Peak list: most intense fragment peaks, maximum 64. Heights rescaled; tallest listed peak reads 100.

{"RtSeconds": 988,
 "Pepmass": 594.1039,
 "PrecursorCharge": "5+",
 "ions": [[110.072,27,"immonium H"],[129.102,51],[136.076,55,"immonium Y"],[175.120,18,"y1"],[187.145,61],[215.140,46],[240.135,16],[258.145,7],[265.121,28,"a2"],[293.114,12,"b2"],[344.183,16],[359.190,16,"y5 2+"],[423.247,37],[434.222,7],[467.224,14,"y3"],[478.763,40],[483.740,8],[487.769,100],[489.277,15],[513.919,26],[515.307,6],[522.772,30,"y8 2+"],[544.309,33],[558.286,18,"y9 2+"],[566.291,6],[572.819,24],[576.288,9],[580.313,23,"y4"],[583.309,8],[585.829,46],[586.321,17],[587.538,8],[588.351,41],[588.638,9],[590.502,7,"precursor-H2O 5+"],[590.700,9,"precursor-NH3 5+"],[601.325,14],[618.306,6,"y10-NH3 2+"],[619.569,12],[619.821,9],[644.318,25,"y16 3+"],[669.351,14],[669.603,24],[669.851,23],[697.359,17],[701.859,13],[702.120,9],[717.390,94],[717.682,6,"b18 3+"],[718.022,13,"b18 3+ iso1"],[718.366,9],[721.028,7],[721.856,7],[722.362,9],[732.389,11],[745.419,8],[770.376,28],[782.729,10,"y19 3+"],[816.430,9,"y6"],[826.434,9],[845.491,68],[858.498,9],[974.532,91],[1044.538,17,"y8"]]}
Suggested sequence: YESLKWTKPKDHNSHAPMVHIYER (fairly high)
Molecular formula: C134H200N38O37S
Precursor mass error: +5.9 ppm
Matched intensity: 23%
Cleavages seen: 10 of 23
Organism: Nitratidesulfovibrio vulgaris
Residues the ladder does not order: Y1-E2, S3-K5, W6-K8, P9-H15, P17-M18, Y22-E23
Apparently also in the isolation window: TLEKEVNSLR, charge 2, m/z 594.84; its peaks: b2 at 215.140 | b3 at 344.183 | y4 at 489.277 | y5 at 588.351 | b5 at 601.325 | y6 at 717.390 | y7 at 845.491 | y8 at 974.532

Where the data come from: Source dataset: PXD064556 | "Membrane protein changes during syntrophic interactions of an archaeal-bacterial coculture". Species listed for the study: Nitratidesulfovibrio vulgaris str. Hildenborough and Methanococcus maripaludis S2. The digest was prepared with trypsin. Instrument used: Orbitrap Exploris 480. Fragmentation used: HCD.